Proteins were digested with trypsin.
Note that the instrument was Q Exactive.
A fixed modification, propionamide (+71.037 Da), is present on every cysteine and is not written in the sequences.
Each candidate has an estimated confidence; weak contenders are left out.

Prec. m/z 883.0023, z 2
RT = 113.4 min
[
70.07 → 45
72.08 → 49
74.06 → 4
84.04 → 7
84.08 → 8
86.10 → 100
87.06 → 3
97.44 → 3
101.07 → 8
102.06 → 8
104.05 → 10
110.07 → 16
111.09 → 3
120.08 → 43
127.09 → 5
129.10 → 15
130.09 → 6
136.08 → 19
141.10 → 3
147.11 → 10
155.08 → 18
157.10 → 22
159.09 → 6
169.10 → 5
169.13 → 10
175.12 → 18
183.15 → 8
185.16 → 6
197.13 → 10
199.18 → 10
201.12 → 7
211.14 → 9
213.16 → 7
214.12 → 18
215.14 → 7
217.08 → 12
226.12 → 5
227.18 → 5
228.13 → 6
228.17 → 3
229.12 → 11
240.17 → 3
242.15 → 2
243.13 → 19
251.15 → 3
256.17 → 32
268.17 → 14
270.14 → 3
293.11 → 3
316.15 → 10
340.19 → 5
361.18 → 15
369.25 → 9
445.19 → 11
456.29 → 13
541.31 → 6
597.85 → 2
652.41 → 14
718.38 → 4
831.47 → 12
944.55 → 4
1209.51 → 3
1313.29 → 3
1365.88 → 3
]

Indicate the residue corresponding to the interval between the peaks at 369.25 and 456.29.
gap=87.04; residue=serine (S); residue mass=87.03

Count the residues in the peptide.
It contains 15 residues.

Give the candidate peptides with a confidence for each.
- (+43.01)-LVLSDLHLLTQSQVR (90%)

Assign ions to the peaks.
immonium V at 72.08 | immonium T at 74.06 | immonium Q-NH3 at 84.04 | immonium L/I at 86.10 | immonium Q at 101.07 | immonium H at 110.07 | a1 at 129.10 | b1 at 157.10 | y1 at 175.12 | a2 at 228.17 | b2 at 256.17 | LSD internal at 316.15 | b3 at 369.25 | b4 at 456.29 | y9++ at 541.31 | y10++ at 597.85 | y6 at 718.38 | y7 at 831.47 | y8 at 944.55

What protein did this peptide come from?
Neural cell adhesion molecule L1 (L1CAM, P32004), residues 618 to 632.

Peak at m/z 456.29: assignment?
The peak at m/z 456.29 is the ion b4, which here means the first 4 residues (LVLS), charge 1+.

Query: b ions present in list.
b1, b2, b3 and b4.